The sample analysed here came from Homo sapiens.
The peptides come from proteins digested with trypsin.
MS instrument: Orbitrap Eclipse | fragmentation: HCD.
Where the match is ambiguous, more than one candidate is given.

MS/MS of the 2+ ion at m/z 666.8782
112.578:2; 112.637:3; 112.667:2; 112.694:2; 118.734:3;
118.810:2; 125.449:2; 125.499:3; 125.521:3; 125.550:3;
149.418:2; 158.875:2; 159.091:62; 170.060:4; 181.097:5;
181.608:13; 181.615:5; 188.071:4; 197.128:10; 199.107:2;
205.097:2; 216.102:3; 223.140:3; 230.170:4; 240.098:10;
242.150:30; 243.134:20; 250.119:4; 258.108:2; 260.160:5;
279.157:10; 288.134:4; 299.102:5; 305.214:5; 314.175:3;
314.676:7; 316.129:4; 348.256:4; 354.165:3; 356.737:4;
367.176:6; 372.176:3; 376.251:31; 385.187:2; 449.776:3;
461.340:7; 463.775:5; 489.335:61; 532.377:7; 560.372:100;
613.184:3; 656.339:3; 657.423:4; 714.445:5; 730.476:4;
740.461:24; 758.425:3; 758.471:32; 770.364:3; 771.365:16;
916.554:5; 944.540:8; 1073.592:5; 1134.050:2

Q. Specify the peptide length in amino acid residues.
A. Number of residues: 9.

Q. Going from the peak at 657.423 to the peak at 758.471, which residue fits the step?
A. The interval measures 101.048 and matches threonine (T), residue mass 101.048.

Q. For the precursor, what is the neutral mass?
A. 1331.742 Da, which is the difference m/z − 1.00728 multiplied by 2.

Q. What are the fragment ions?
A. y(2) (260.160), b(1) (376.251), b(2) (489.335), b(3) (560.372), b(4) (657.423), b(5) (758.471), b(7) (1073.592), y(2)-H2O (242.150), y(2)-NH3 (243.134), y(3)-NH3 (372.176), b(5)-H2O (740.461), a(1) (348.256), a(2) (461.340), a(3) (532.377), a(5) (730.476), internal PT-H2O (181.097), internal PT (199.107), internal EQ-H2O (240.098), internal EQ (258.108), internal TW (288.134), internal WE (316.129), internal PTW-H2O (367.176), internal PTW (385.187), imm. W (159.091), intact tag (305.214)

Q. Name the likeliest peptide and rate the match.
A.
  [TMTpro]-ALAPTWEQL (prob. 99%)

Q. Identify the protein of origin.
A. Thioredoxin domain-containing protein 5 (TXNDC5, Q8NBS9), residues 222 to 230.

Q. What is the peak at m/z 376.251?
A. The ion observed at m/z 376.251 is b(1). It represents the first residue (A), charge 1+.

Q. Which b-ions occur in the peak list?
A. b1, b2, b3, b4, b5 and b7.

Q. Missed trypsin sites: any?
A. None were missed.